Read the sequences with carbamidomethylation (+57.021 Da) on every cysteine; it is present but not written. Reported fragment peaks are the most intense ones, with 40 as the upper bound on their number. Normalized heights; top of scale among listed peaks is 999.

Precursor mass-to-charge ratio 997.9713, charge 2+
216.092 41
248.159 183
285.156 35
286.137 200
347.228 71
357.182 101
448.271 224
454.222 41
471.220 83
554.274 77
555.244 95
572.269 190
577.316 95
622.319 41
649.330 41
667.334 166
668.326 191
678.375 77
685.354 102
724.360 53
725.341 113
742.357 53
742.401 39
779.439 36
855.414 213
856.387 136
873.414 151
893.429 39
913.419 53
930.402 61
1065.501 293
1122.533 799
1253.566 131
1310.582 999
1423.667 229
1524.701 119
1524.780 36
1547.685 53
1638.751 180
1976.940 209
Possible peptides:
#1 DAVANTLGMGGDNTTETVTK	99%
Modified residues: none
Elemental formula: C80H135N23O34S
Theoretical neutral mass: 1993.9262 Da
Mass error: +0.9 ppm
Intensity explained: 88%
Bond coverage: 13 of 19
What each peak is:
216.092 41 none
248.159 183 y_2
285.156 35 internal VAN
286.137 200 b_3
347.228 71 y_3
357.182 101 b_4
448.271 224 y_4
454.222 41 none
471.220 83 b_5
554.274 77 none
555.244 95 b_6-NH3
572.269 190 b_6
577.316 95 y_5
622.319 41 none
649.330 41 none
667.334 166 b_7-H2O
668.326 191 b_7-NH3
678.375 77 y_6
685.354 102 b_7
724.360 53 b_8-H2O
725.341 113 b_8-NH3
742.357 53 none
742.401 39 none
779.439 36 none
855.414 213 y_17++
856.387 136 b_9-NH3
873.414 151 b_9
893.429 39 none
913.419 53 b_10-NH3
930.402 61 none
1065.501 293 y_10
1122.533 799 y_11
1253.566 131 y_12
1310.582 999 y_13
1423.667 229 y_14
1524.701 119 y_15
1524.780 36 none
1547.685 53 b_16
1638.751 180 y_16
1976.940 209 none

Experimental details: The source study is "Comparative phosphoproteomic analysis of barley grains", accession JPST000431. Sample conditions: organism: Hordeum vulgare; material: seed embryo; extract: phosphopeptide enrichment (HAMMOC). Proteolysis: trypsin. Instrument of acquisition: TripleTOF 5600.